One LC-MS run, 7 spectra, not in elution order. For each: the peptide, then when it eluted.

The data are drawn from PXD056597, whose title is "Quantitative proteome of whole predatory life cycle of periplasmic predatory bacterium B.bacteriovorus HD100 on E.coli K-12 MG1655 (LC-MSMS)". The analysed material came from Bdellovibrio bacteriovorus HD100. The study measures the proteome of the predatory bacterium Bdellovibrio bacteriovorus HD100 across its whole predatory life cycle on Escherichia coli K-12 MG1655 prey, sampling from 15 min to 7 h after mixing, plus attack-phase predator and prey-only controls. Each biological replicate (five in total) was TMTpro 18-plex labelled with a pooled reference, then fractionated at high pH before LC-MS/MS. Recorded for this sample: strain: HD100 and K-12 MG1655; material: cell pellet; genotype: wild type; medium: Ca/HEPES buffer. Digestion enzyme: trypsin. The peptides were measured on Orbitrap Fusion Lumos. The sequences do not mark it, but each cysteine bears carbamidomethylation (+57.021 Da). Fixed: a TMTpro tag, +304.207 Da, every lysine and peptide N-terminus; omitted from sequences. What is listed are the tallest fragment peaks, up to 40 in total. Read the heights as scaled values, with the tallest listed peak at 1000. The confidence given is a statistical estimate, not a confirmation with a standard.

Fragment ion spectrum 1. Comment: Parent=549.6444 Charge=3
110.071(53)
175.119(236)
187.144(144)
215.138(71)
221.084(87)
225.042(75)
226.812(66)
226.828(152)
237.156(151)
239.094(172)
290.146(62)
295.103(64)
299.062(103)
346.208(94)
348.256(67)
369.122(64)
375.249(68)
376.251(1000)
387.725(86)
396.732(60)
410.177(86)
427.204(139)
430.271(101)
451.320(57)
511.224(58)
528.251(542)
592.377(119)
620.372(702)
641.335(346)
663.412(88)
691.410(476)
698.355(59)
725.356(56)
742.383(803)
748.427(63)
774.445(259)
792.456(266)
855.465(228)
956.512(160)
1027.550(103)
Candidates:
* APFATLTITHDR (0.99)
Matched peaks:
110.071(53) (H immonium)
175.119(236) (y(1))
187.144(144) (int(TL-CO))
215.138(71) (int(TL))
221.084(87) (?)
225.042(75) (?)
226.812(66) (?)
226.828(152) (?)
237.156(151) (?)
239.094(172) (?)
290.146(62) (y(2))
295.103(64) (?)
299.062(103) (?)
346.208(94) (?)
348.256(67) (a(1))
369.122(64) (?)
375.249(68) (?)
376.251(1000) (b(1))
387.725(86) (?)
396.732(60) (?)
410.177(86) (y(3)-NH3)
427.204(139) (y(3))
430.271(101) (?)
451.320(57) (?)
511.224(58) (y(4)-NH3)
528.251(542) (y(4))
592.377(119) (a(3))
620.372(702) (b(3))
641.335(346) (y(5))
663.412(88) (a(4))
691.410(476) (b(4))
698.355(59) (?)
725.356(56) (y(6)-NH3)
742.383(803) (y(6))
748.427(63) (?)
774.445(259) (b(5)-H2O)
792.456(266) (b(5))
855.465(228) (y(7))
956.512(160) (y(8))
1027.550(103) (y(9))
Retention time: 65.8 min

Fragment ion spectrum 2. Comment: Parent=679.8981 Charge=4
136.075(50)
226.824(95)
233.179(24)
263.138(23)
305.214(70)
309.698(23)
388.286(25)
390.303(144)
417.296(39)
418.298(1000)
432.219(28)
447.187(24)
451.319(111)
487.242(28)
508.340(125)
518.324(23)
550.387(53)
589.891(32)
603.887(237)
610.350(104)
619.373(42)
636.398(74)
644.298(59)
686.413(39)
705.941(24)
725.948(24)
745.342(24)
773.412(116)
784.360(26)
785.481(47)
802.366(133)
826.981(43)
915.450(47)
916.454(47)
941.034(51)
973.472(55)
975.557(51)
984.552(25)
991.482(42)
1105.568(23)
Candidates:
* LLNEKPFSDLDSIQGK (0.99)
Matched peaks:
136.075(50) (?)
226.824(95) (?)
233.179(24) (?)
263.138(23) (?)
305.214(70) (tag ion)
309.698(23) (?)
388.286(25) (?)
390.303(144) (a(1))
417.296(39) (?)
418.298(1000) (b(1))
432.219(28) (?)
447.187(24) (int(PFSD))
451.319(111) (y(1))
487.242(28) (?)
508.340(125) (y(2))
518.324(23) (?)
550.387(53) (?)
589.891(32) (?)
603.887(237) (b(5)^2)
610.350(104) (?)
619.373(42) (y(3)-NH3)
636.398(74) (y(3))
644.298(59) (?)
686.413(39) (?)
705.941(24) (?)
725.948(24) (b(7)^2)
745.342(24) (?)
773.412(116) (?)
784.360(26) (?)
785.481(47) (?)
802.366(133) (?)
826.981(43) (b(9)^2)
915.450(47) (?)
916.454(47) (?)
941.034(51) (b(11)^2)
973.472(55) (?)
975.557(51) (?)
984.552(25) (b(12)^2)
991.482(42) (?)
1105.568(23) (?)
Retention time: 82.1 min

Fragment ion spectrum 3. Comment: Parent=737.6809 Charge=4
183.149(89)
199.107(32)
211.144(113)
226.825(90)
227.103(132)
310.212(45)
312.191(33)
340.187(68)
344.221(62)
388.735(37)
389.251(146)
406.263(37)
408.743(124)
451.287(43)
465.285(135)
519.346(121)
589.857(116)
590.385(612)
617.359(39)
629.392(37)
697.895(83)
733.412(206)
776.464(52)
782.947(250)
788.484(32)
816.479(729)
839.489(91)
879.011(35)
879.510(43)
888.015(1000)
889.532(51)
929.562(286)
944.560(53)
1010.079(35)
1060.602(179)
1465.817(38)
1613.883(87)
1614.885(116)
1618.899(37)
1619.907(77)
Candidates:
* TLAPEIMIPLVATDKELDTLR (0.99)
Matched peaks:
183.149(89) (int(IP-CO))
199.107(32) (int(PE-CO))
211.144(113) (int(IP))
226.825(90) (?)
227.103(132) (int(PE))
310.212(45) (int(PLV))
312.191(33) (?)
340.187(68) (int(PEI))
344.221(62) (?)
388.735(37) (?)
389.251(146) (y(3))
406.263(37) (b(1))
408.743(124) (?)
451.287(43) (?)
465.285(135) (?)
519.346(121) (b(2))
589.857(116) (y(7)^2)
590.385(612) (b(3))
617.359(39) (y(5))
629.392(37) (?)
697.895(83) (y(9)^2)
733.412(206) (y(10)^2)
776.464(52) (?)
782.947(250) (y(11)^2)
788.484(32) (a(5))
816.479(729) (b(5))
839.489(91) (y(12)^2)
879.011(35) (y(13)-H2O^2)
879.510(43) (y(13)-NH3^2)
888.015(1000) (y(13)^2)
889.532(51) (?)
929.562(286) (b(6))
944.560(53) (y(14)^2)
1010.079(35) (y(15)^2)
1060.602(179) (b(7))
1465.817(38) (y(10))
1613.883(87) (?)
1614.885(116) (?)
1618.899(37) (?)
1619.907(77) (?)
Retention time: 92.1 min

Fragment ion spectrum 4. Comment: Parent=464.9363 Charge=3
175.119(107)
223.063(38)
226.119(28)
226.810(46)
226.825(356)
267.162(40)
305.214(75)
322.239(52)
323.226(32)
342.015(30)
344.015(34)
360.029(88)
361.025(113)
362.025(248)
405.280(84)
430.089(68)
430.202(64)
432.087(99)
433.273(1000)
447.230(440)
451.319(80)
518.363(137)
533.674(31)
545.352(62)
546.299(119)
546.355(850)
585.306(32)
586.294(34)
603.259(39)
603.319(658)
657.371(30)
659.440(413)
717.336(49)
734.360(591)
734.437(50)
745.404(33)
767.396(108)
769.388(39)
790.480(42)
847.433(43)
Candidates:
* QILMGVGSQR (0.99)
Matched peaks:
175.119(107) (y(1))
223.063(38) (?)
226.119(28) (?)
226.810(46) (?)
226.825(356) (?)
267.162(40) (?)
305.214(75) (tag ion)
322.239(52) (?)
323.226(32) (?)
342.015(30) (?)
344.015(34) (?)
360.029(88) (?)
361.025(113) (?)
362.025(248) (?)
405.280(84) (a(1))
430.089(68) (?)
430.202(64) (y(4)-NH3)
432.087(99) (?)
433.273(1000) (b(1))
447.230(440) (y(4))
451.319(80) (?)
518.363(137) (a(2))
533.674(31) (?)
545.352(62) (?)
546.299(119) (y(5))
546.355(850) (b(2))
585.306(32) (y(6)-H2O)
586.294(34) (y(6)-NH3)
603.259(39) (?)
603.319(658) (y(6))
657.371(30) (?)
659.440(413) (b(3))
717.336(49) (y(7)-NH3)
734.360(591) (y(7))
734.437(50) (?)
745.404(33) (?)
767.396(108) (?)
769.388(39) (?)
790.480(42) (b(4))
847.433(43) (?)
Retention time: 60.1 min

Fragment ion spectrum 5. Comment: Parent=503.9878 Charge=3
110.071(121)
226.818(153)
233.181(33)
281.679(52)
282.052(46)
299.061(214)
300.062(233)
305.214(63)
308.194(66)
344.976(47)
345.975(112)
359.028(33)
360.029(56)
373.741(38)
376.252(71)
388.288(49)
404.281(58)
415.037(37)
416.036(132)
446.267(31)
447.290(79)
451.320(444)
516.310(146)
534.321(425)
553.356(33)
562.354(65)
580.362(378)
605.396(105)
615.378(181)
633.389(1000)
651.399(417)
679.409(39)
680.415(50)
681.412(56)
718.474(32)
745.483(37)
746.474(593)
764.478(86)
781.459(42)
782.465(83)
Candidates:
* AASVLLAEK (0.99)
Matched peaks:
110.071(121) (?)
226.818(153) (?)
233.181(33) (?)
281.679(52) (y(2)-H2O^2)
282.052(46) (?)
299.061(214) (?)
300.062(233) (?)
305.214(63) (tag ion)
308.194(66) (?)
344.976(47) (?)
345.975(112) (?)
359.028(33) (?)
360.029(56) (?)
373.741(38) (y(4)-H2O^2)
376.252(71) (b(1))
388.288(49) (?)
404.281(58) (?)
415.037(37) (?)
416.036(132) (?)
446.267(31) (?)
447.290(79) (b(2))
451.320(444) (y(1))
516.310(146) (b(3)-H2O)
534.321(425) (b(3))
553.356(33) (?)
562.354(65) (y(2)-H2O)
580.362(378) (y(2))
605.396(105) (a(4))
615.378(181) (b(4)-H2O)
633.389(1000) (b(4))
651.399(417) (y(3))
679.409(39) (?)
680.415(50) (?)
681.412(56) (?)
718.474(32) (a(5))
745.483(37) (?)
746.474(593) (b(5))
764.478(86) (y(4))
781.459(42) (?)
782.465(83) (?)
Retention time: 70.0 min

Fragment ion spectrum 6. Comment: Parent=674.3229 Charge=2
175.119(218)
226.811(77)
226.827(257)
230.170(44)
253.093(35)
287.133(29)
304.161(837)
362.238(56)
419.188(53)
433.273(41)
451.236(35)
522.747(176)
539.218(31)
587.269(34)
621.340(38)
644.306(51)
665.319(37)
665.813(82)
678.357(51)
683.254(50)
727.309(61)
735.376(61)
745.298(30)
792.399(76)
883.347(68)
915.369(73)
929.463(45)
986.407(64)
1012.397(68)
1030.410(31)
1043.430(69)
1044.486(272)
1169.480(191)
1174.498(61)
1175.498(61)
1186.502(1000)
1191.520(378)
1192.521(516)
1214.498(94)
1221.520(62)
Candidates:
* GAGMGGGHDER (0.99)
Matched peaks:
175.119(218) (y(1))
226.811(77) (?)
226.827(257) (?)
230.170(44) (?)
253.093(35) (int(HD))
287.133(29) (y(2)-NH3)
304.161(837) (y(2))
362.238(56) (b(1))
419.188(53) (y(3))
433.273(41) (b(2))
451.236(35) (?)
522.747(176) (b(9)^2)
539.218(31) (y(4)-NH3)
587.269(34) (b(10)^2)
621.340(38) (b(4))
644.306(51) (?)
665.319(37) (precursor-H2O^2)
665.813(82) (precursor-NH3^2)
678.357(51) (b(5))
683.254(50) (?)
727.309(61) (y(7))
735.376(61) (b(6))
745.298(30) (?)
792.399(76) (b(7))
883.347(68) (?)
915.369(73) (y(9))
929.463(45) (b(8))
986.407(64) (y(10))
1012.397(68) (?)
1030.410(31) (?)
1043.430(69) (?)
1044.486(272) (b(9))
1169.480(191) (?)
1174.498(61) (?)
1175.498(61) (?)
1186.502(1000) (?)
1191.520(378) (?)
1192.521(516) (?)
1214.498(94) (?)
1221.520(62) (?)
Retention time: 21.9 min

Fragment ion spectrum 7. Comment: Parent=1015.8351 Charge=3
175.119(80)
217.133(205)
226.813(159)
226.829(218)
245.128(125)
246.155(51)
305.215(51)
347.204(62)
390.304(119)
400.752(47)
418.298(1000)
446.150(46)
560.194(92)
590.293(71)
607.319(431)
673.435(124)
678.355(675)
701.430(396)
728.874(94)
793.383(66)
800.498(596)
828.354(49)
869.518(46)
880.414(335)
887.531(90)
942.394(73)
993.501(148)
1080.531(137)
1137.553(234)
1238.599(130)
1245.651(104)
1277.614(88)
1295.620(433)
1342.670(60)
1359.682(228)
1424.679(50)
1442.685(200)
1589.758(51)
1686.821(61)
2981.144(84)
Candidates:
* LPWVSQDDNPFFGTGSISDAPYTAR (0.99)
Matched peaks:
175.119(80) (y(1))
217.133(205) (int(PF-CO))
226.813(159) (?)
226.829(218) (?)
245.128(125) (int(PF))
246.155(51) (y(2))
305.215(51) (tag ion)
347.204(62) (y(3))
390.304(119) (a(1))
400.752(47) (?)
418.298(1000) (b(1))
446.150(46) (int(SQDD))
560.194(92) (?)
590.293(71) (y(5)-NH3)
607.319(431) (y(5))
673.435(124) (a(3))
678.355(675) (y(6))
701.430(396) (b(3))
728.874(94) (?)
793.383(66) (y(7))
800.498(596) (b(4))
828.354(49) (?)
869.518(46) (b(5)-H2O)
880.414(335) (y(8))
887.531(90) (b(5))
942.394(73) (?)
993.501(148) (y(9))
1080.531(137) (y(10))
1137.553(234) (y(11))
1238.599(130) (y(12))
1245.651(104) (b(8))
1277.614(88) (y(13)-H2O)
1295.620(433) (y(13))
1342.670(60) (b(9)-NH3)
1359.682(228) (b(9))
1424.679(50) (y(14)-H2O)
1442.685(200) (y(14))
1589.758(51) (y(15))
1686.821(61) (y(16))
2981.144(84) (?)
Retention time: 89.3 min